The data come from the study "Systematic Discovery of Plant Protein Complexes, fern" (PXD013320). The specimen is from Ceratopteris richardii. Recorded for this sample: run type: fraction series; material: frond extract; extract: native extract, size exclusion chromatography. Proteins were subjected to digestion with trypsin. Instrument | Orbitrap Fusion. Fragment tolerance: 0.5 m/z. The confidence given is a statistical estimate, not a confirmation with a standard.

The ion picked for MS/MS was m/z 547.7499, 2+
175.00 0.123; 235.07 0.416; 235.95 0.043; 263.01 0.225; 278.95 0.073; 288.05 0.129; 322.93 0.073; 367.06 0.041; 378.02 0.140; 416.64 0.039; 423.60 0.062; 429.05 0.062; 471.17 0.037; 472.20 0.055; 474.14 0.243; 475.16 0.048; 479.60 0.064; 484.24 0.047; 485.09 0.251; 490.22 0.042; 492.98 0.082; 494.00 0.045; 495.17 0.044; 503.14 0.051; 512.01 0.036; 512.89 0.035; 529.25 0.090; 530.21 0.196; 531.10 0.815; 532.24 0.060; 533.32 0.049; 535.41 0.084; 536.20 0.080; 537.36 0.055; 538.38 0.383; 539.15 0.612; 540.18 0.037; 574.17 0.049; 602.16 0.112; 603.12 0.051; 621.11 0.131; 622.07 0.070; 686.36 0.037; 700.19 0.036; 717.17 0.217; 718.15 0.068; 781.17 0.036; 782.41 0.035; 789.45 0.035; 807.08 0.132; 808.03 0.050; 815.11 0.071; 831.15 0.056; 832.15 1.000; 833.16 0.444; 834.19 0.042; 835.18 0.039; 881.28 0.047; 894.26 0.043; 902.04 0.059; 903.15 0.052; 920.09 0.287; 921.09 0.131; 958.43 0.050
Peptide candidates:
  DFDDQWIR, probability 0.99
Mods: none
Formula: C49H67N13O16
Monoisotopic mass: 1093.4829 Da
Error: +2.2 ppm
Precursor neutral mass: 1093.485 Da
Ion assignments: y_1 (175.00) | a_2 (235.07) | b_2 (263.01) | y_2 (288.05) | b_3 (378.02) | y_6^2+ (416.64) | y_3 (474.14) | y_3 M+1 (475.16) | b_4 (492.98) | precursor-H2O^2+ (538.38) | y_4 (602.16) | b_5 (621.11) | b_5 M+1 (622.07) | y_5-NH3 (700.19) | y_5 (717.17) | y_5 M+1 (718.15) | b_6 (807.08) | b_6 M+1 (808.03) | y_6 (832.15) | y_6 M+1 (833.16) | b_7 (920.09) | b_7 M+1 (921.09)